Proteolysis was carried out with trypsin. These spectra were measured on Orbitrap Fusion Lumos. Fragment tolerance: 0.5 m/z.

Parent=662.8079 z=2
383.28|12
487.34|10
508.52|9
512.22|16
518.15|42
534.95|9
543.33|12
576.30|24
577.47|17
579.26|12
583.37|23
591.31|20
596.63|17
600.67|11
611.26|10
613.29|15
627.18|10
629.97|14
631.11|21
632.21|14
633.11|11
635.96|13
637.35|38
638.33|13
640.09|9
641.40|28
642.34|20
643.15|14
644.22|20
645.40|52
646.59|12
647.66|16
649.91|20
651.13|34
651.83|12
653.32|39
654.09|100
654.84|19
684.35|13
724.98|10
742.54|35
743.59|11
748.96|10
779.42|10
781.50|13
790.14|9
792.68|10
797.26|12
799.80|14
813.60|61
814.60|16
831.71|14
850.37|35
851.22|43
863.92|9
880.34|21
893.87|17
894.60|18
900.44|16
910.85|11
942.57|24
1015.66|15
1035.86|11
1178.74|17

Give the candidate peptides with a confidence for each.
  [Gln->pyro-Glu]-QEAAEATLM[Oxidation]AYK (confidence 99%)

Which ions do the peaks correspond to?
383.28: b4
512.22: b5
583.37: b6
641.40: y5
654.09: prec-18^2+
684.35: b7
742.54: y6
743.59: y6 13C
779.42: b8-18
813.60: y7
814.60: y7 13C
942.57: y8
1015.66: b10
1178.74: b11